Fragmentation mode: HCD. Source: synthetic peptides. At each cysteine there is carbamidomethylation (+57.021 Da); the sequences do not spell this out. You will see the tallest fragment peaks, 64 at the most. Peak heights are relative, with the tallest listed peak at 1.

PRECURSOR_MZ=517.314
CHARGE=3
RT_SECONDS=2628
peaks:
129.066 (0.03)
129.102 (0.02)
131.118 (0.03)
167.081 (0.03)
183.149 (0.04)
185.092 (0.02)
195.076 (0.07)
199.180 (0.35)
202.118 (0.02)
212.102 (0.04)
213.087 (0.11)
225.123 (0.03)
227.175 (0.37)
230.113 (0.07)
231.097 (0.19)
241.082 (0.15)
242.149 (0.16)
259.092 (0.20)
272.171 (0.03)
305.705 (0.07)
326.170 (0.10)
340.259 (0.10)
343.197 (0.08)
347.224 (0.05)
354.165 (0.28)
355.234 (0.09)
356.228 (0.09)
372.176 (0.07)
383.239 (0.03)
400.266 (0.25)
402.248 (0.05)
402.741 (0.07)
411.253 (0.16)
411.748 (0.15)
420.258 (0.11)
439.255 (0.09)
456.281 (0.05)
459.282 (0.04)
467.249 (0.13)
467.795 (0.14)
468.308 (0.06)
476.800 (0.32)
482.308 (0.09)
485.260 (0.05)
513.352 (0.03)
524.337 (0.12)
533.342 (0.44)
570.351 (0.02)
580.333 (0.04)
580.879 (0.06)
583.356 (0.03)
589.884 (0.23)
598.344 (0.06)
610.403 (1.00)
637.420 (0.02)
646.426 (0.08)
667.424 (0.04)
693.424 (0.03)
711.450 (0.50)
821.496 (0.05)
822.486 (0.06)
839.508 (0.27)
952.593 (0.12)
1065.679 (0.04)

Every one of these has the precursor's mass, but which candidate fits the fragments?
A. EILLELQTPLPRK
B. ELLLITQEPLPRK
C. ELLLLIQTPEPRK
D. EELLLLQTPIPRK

The peptide is EELLLLQTPIPRK (D).

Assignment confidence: 99%
Marked peaks:
129.102 y1-18
199.180 int. LL-28
202.118 int. QT-28
212.102 int. QT-18
227.175 int. LL
230.113 int. QT
231.097 a2
241.082 b2-18
242.149 int. LQ
259.092 b2
305.705 y5^2+
340.259 int. LLL
343.197 int. LQT
347.224 y6-18^2+
354.165 b3-18
355.234 int. LLQ
356.228 y6^2+
372.176 b3
383.239 y3-17
400.266 y3
411.253 y7-18^2+
411.748 y7-17^2+
420.258 y7^2+
456.281 int. LLQT
467.249 b4-18
467.795 y8-18^2+
476.800 y8^2+
485.260 b4
513.352 y4
524.337 y9-18^2+
533.342 y9^2+
570.351 a5
580.333 b5-18
580.879 y10-18^2+
589.884 y10^2+
598.344 b5
610.403 y5
637.420 y11-18^2+
646.426 y11^2+
711.450 y6
821.496 y7-18
822.486 y7-17
839.508 y7
952.593 y8
1065.679 y9